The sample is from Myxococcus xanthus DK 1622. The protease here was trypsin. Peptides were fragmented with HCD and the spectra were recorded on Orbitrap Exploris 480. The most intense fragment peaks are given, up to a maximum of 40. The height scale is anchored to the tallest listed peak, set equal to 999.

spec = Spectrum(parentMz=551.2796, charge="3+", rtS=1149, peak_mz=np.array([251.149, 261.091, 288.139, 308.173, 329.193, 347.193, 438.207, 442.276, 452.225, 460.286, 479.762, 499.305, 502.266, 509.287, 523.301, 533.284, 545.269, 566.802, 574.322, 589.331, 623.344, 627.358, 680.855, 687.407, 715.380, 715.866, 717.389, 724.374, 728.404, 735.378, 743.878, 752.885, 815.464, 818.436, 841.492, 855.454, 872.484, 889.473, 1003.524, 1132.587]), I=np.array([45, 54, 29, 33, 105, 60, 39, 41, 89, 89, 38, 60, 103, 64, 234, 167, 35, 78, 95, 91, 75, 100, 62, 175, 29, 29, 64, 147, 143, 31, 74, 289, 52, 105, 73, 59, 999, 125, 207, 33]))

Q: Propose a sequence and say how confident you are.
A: FGSDLDKATQETLAR
Chance of being right: 0.99

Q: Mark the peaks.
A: [(442.276, "y4-H2O"), (460.286, "y4"), (509.287, "y9^2"), (566.802, "y10^2"), (589.331, "y5"), (623.344, "y11^2"), (680.855, "y12^2"), (715.866, "y13-NH3^2"), (717.389, "y6"), (724.374, "y13^2"), (743.878, "y14-H2O^2"), (752.885, "y14^2"), (818.436, "y7"), (889.473, "y8"), (1132.587, "y10")]